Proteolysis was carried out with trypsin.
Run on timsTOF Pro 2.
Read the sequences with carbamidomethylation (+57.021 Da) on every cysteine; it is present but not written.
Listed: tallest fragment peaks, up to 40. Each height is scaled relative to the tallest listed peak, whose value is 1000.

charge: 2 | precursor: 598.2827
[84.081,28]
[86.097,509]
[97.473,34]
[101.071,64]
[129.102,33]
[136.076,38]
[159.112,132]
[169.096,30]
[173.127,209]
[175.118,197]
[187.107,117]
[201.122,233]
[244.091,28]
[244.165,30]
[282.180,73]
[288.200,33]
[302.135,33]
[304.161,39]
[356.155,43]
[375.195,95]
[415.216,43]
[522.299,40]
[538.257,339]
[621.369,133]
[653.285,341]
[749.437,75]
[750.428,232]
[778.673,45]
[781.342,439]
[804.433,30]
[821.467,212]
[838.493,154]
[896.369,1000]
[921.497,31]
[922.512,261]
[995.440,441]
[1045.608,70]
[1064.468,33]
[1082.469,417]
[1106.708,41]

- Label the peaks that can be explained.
  y7: 896.369
immonium L/I: 86.097
y8: 995.440
y6: 781.342
y9: 1082.469
y5: 653.285
y4: 538.257
b2: 201.122
a2: 173.127
y1: 175.118
int. SV-CO: 159.112
int. SV: 187.107
y3: 375.195
b3-H2O: 282.180
immonium Q: 101.071
b4: 415.216
y2: 304.161
immonium Y: 136.076
y9-H2O: 1064.468
int. SVD: 302.135
int. SV-H2O: 169.096
int. DQ: 244.091

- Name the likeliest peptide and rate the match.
  LSVDQDYAER
Probability correct: 99%

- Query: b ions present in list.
  b2 and b4.

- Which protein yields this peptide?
  Importin N-terminal domain-containing protein (GSPATT00032536001, A0BVW7), residues 734 to 743 (shared; other genes: 1).

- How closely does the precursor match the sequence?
  theoretical_mz=598.2831; error=-0.7 ppm.